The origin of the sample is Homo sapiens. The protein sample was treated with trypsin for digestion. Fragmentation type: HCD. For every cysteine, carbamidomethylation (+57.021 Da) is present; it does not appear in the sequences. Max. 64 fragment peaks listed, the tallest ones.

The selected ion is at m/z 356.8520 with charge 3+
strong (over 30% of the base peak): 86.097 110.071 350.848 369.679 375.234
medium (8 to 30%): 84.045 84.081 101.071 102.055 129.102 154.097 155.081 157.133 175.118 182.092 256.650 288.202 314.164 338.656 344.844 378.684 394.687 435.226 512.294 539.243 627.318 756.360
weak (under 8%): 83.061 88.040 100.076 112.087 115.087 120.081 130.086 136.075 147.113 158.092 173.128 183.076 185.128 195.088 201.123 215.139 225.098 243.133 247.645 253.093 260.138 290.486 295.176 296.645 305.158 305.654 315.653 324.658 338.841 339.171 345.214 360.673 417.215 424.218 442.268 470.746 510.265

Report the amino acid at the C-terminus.
Arginine (R).

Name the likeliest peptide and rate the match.
QALEDHSIR
Match confidence: confident

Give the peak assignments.
84.045 = Imm-E-H2O, 86.097 = Imm-L/I, 88.040 = Imm-D, 101.071 = a1, 102.055 = Imm-E, 110.071 = Imm-H, 112.087 = Imm-R-NH3, 157.133 = int AL-CO, 158.092 = y1-NH3, 173.128 = int SI-CO, 175.118 = y1, 182.092 = b2-H2O, 183.076 = b2-NH3, 185.128 = int AL, 201.123 = int SI, 215.139 = int LE-CO, 225.098 = int HS, 243.133 = int LE, 247.645 = y4-H2O++, 253.093 = int DH, 256.650 = y4++, 288.202 = y2, 290.486 = y7+++, 295.176 = b3-H2O, 305.158 = y5-H2O++, 314.164 = y5++, 338.656 = b6-H2O++, 350.848 = precursor-H2O+++, 369.679 = y6-H2O++, 375.234 = y3, 378.684 = y6++, 424.218 = b4-H2O, 435.226 = y7++, 470.746 = y8++, 512.294 = y4, 539.243 = b5-H2O, 627.318 = y5, 756.360 = y6